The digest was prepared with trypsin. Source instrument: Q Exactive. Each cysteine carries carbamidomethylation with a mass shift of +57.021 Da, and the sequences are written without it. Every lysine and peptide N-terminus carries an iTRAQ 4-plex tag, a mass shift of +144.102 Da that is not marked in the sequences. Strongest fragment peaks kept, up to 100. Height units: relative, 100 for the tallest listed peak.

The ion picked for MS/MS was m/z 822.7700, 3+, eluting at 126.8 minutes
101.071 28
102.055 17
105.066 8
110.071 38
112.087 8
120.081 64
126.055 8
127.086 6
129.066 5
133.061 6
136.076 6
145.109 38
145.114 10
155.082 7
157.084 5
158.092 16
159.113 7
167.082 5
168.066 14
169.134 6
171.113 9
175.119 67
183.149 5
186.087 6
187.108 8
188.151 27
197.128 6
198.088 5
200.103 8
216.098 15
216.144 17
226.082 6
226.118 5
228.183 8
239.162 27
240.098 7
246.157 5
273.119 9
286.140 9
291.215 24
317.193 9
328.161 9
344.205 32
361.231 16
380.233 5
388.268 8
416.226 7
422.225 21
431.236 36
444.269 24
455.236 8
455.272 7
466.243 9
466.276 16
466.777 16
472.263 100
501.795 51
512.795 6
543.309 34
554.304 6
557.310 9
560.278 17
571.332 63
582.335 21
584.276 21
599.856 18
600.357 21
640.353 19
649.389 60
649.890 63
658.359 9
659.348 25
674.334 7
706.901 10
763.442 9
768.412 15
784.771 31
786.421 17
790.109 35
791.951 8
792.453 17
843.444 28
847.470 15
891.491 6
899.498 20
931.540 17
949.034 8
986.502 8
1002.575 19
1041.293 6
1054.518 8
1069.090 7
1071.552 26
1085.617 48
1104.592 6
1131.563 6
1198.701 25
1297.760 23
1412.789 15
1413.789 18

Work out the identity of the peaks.
101.071 is imm(Q), 102.055 is imm(E), 112.087 is imm(R-17), 145.109 is tag ion, 158.092 is y1-17, 159.113 is internal VS-28, 171.113 is internal GL, 175.119 is y1, 186.087 is internal QG, 187.108 is internal VS, 188.151 is a1, 198.088 is internal SQ-18, 216.098 is internal SQ, 216.144 is b1, 246.157 is y2, 273.119 is internal SQG, 286.140 is internal GLD, 317.193 is y3, 344.205 is b2, 431.236 is y4, 444.269 is a3, 455.236 is b3-17, 466.276 is y7(2+), 466.777 is y7(2+) isotope, 472.263 is b3, 501.795 is y8(2+), 543.309 is y9-98(2+), 554.304 is b4-17, 560.278 is y5, 571.332 is b4, 599.856 is y10-98(2+), 600.357 is y10-98(2+) isotope, 640.353 is b5-18, 649.389 is y11-98(2+), 649.890 is y11-98(2+) isotope, 658.359 is b5, 659.348 is y6, 706.901 is y12-98(2+), 763.442 is y13-98(2+), 768.412 is b6-18, 786.421 is b6, 790.109 is precursor-98(3+), 791.951 is y14-98(2+), 843.444 is b7, 899.498 is y16-98(2+), 931.540 is y7, 949.034 is y17-98(2+), 1002.575 is y8, 1071.552 is b9, 1085.617 is y9-98, 1198.701 is y10-98, 1297.760 is y11-98, 1412.789 is y12-98, 1413.789 is y12-98 isotope

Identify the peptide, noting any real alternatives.
1. AQQVSQGLDVLT[+79.9663]AKVENAAR (prob. 99%)